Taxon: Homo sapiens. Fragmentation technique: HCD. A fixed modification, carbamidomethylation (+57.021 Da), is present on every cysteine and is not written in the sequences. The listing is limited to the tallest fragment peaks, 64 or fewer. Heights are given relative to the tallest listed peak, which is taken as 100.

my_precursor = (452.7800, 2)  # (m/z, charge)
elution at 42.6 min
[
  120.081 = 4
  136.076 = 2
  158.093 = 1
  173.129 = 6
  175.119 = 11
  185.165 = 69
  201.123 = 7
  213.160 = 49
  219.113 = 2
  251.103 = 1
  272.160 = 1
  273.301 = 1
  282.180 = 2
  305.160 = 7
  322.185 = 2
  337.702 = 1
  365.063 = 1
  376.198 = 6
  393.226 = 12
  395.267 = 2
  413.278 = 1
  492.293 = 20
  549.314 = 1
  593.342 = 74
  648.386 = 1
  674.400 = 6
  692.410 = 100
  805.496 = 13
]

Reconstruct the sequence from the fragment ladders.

Precursor m/z = 452.7800, charge = 2+, neutral mass = 903.545 Da.

y-ion ladder, read starting at the C-terminus, from H2O plus a proton (19.018):
y1 175.119: +156.101 = R
y2 322.185: +147.066 = F
y3 393.226: +71.041 = A
y4 492.293: +99.067 = V
y5 593.342: +101.049 = T
y6 692.410: +99.068 = V
y7 805.496: +113.086 = L/I
The last y ion falls 99.06 short of MH+, which corresponds to V

b series (read from the N-terminus; start 1.007, a proton):
b2 213.160: +212.153 = a gap that may be L/I + V (this step gives no order)
b4 413.278: +200.118 = a gap that may be L/I + S, or T + V (this step gives no order)

Record: peptide VLVTVAFR, matched; mass 903.554 Da, calculated. Telling L from I takes more than these masses.

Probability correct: 0.90
Identified fragments:
m/z 692.41: y6
m/z 593.34: y5
m/z 185.17: a2
m/z 213.16: b2
m/z 492.29: y4
m/z 805.50: y7
m/z 393.23: y3
m/z 175.12: y1
m/z 305.16: y2-NH3
m/z 201.12: int VT
m/z 674.40: y6-H2O
m/z 376.20: y3-NH3
m/z 173.13: int VT-CO
m/z 120.08: imm(F)
m/z 322.19: y2
m/z 219.11: int AF
m/z 395.27: b4-H2O
m/z 413.28: b4
m/z 337.70: y6-H2O++
m/z 158.09: y1-NH3
m/z 272.16: int TVA